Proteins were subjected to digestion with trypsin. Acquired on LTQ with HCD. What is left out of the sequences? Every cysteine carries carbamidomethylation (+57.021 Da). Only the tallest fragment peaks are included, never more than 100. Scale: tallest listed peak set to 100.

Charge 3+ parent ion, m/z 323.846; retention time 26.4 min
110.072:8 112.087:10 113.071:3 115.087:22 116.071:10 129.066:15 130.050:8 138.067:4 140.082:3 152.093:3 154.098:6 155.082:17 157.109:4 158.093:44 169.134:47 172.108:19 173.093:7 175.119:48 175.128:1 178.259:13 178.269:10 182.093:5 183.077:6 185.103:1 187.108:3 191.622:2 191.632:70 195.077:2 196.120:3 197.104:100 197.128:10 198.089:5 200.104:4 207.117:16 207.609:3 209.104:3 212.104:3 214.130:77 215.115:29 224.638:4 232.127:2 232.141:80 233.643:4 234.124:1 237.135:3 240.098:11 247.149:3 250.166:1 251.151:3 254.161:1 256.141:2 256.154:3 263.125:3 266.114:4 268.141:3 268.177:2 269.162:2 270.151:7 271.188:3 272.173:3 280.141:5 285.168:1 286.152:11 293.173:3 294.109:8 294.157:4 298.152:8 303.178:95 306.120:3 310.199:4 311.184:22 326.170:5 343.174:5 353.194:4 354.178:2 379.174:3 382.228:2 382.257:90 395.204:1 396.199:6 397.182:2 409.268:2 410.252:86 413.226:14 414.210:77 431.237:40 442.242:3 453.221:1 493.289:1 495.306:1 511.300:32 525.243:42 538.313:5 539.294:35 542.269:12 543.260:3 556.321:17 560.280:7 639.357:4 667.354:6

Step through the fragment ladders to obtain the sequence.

Converting the precursor at m/z 323.846 (3+) to neutral mass gives 968.516 Da.

Series: y; read from: C-terminus; start: water plus a proton (19.018):
y1 175.119: +156.101 = R
y2 232.141: +57.022 = G
y3 303.178: +71.037 = A
y4 431.237: +128.059 = Q
y5 560.280: +129.043 = E
Step from the final y ion to the whole peptide (MH+): 409.24 = an open gap

b series (read from the N-terminus; start 1.007, a proton):
b2 214.130: +213.123 = a gap consistent with G + R, or N + V
b3 311.184: +97.054 = P
b4 410.252: +99.068 = V
b5 539.294: +129.042 = E
b6 667.354: +128.060 = Q
Interval from the last b ion to the full peptide (MH+ less H2O): 284.16 = a gap consistent with Q + R

These singly charged ions give only part of the sequence: [gap 213.123]PVEQAGR.

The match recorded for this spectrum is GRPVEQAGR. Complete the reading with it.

213.123 Da is GR, whose residues add up to 213.123.
Whole peptide: calculated 968.515 Da, measured 968.516.

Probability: 0.99
Peak assignments:
- 112.09: imm. R-NH3
- 129.07: int. AG
- 152.09: y3++
- 157.11: y1-H2O
- 158.09: y1-NH3
- 169.13: int. PV-CO
- 172.11: int. QA-CO
- 175.12: y1
- 196.12: b2-H2O
- 197.10: b2-NH3
- 197.13: int. PV
- 200.10: int. QA
- 207.61: y4-NH3++
- 214.13: b2
- 215.12: y2-NH3
- 232.14: y2
- 254.16: int. RP
- 270.15: b5++
- 285.17: y3-H2O
- 286.15: y3-NH3
- 293.17: b3-H2O
- 294.16: b3-NH3
- 303.18: y3
- 311.18: b3
- 326.17: int. PVE
- 382.26: a4
- 410.25: b4
- 413.23: y4-H2O
- 414.21: y4-NH3
- 431.24: y4
- 511.30: a5
- 539.29: b5
- 542.27: y5-H2O
- 560.28: y5
- 639.36: a6
- 667.35: b6